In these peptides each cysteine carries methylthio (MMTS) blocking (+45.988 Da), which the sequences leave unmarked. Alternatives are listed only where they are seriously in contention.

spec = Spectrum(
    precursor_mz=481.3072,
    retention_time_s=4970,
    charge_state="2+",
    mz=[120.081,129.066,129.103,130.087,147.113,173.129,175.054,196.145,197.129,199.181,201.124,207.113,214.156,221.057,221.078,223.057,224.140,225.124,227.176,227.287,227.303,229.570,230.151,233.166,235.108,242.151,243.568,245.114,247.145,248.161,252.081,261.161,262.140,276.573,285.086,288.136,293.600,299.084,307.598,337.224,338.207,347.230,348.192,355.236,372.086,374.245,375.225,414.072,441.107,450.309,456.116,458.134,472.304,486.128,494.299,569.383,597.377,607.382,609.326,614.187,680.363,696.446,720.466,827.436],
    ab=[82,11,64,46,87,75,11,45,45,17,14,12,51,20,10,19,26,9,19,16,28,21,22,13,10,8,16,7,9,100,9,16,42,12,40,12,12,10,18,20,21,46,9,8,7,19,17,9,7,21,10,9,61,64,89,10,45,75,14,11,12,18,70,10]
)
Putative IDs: {"QLLLFVTK": "99%"}
Modifications: none
Molecular formula: C47H80N10O11
Monoisotopic mass: 960.6008 Da
Precursor error: -1.0 ppm
Explained intensity: 66%
Cleavages seen: 6 of 7
Measured neutral mass: 960.600 Da
Matched peaks:
ion	m/z
y2	248.161
y4	494.299
y1	147.113
immonium F	120.081
y5	607.382
internal VT-CO	173.129
y6	720.466
y1-H2O	129.103
precursor-H2O²⁺	472.304
a2	214.156
y3	347.230
y1-NH3	130.087
b5-H2O	597.377
b2-H2O	224.140
y2-H2O	230.151
b4-H2O	450.309
b3-NH3	338.207
b3-H2O	337.224
internal LL	227.176
internal LLF	374.245
b6-H2O	696.446
internal LL-CO	199.181
internal LF	261.161
internal VT	201.124
internal LF-CO	233.166
internal FV	247.145
b2-NH3	225.124
internal FVT	348.192
b2	242.151
b3	355.236

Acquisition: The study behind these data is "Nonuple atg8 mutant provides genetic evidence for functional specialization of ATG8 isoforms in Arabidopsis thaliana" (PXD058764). The specimen is from Arabidopsis thaliana. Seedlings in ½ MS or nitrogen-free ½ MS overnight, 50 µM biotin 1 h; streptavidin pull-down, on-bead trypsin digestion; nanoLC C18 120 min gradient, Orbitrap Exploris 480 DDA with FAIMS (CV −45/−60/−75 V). Experimental condition: strain: Col-0; material: seedlings, 7-day-old; extract: streptavidin pull-down of biotinylated proteins, on-bead trypsin digest. Cleavage enzyme: trypsin. The measurements used Orbitrap Exploris 480 as the mass spectrometer and HCD for fragmentation.